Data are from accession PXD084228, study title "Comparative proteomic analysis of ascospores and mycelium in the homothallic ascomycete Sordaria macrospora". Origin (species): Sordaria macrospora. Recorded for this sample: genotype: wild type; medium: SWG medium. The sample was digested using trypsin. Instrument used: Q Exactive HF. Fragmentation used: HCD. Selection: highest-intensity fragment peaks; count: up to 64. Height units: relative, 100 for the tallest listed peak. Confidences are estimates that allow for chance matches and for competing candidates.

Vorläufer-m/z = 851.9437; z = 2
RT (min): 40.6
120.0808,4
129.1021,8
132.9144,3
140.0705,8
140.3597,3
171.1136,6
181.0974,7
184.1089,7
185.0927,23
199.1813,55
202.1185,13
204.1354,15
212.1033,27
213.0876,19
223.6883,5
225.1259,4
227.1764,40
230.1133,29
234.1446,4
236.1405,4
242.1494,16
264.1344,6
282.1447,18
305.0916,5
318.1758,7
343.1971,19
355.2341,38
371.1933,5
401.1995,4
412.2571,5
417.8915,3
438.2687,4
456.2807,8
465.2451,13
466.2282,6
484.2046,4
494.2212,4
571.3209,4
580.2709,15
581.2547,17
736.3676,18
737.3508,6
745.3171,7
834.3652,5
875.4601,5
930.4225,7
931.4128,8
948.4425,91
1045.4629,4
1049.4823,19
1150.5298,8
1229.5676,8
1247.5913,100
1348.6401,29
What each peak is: y12 (1247.5913), y9 (948.4425), a2 (199.1813), b2 (227.1764), b3 (355.2341), int(QT) (230.1133), y13 (1348.6401), int(QT-H2O) (212.1033), int(PN[Deamidated]-CO) (185.0927), y10 (1049.4823), int(PN[Deamidated]) (213.0876), int(LQT) (343.1971), y7 (736.3676), int(LQ) (242.1494), y2 (204.1354), y5 (580.2709), y4 (465.2451), int(QT-CO) (202.1185), y12-H2O (1229.5676), y9-NH3 (931.4128), y1-H2O (129.1021), b4 (456.2807), y11 (1150.5298), y9-H2O (930.4225), y3 (318.1758), y8-NH3 (834.3652), b4-H2O (438.2687), int(PN[Deamidated]GVD) (484.2046), imm(F) (120.0808)
Candidate: ILQTPTTPN[Deamidated]GVDFNGK
Chance of being right: 75%
Not ruled out: ILQTPTTPNGVDFN[Deamidated]GK (5%)